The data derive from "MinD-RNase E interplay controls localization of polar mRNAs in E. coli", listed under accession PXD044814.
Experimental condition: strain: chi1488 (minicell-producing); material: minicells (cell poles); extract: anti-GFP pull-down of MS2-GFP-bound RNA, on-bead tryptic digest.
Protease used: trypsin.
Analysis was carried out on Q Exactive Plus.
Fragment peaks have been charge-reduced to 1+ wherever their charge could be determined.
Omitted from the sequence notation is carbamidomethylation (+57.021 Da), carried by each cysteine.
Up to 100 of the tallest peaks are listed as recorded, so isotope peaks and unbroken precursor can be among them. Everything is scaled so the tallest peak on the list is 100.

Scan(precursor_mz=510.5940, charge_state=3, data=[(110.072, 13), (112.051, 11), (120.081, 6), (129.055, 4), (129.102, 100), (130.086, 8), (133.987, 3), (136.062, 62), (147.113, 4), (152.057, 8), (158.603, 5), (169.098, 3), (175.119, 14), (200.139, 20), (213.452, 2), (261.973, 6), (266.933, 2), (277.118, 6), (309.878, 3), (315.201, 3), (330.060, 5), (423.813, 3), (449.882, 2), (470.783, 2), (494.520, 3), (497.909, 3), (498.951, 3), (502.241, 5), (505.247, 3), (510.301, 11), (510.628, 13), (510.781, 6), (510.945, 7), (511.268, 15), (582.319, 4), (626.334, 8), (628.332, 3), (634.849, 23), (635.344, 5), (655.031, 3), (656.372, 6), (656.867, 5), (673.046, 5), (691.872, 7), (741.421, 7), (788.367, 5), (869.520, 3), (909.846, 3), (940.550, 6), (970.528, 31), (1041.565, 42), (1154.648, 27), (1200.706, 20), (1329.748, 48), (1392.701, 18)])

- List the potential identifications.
  1. M(+15.99)NNIAPQSPVMRR	confident, 99%

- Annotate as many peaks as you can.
  175.119 y1
626.334 y11-NH3 2+
634.849 y11 2+
691.872 y12 2+
970.528 y8
1041.565 y9
1154.648 y10

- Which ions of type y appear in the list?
  y1, y8, y9, y10, y11 and y12.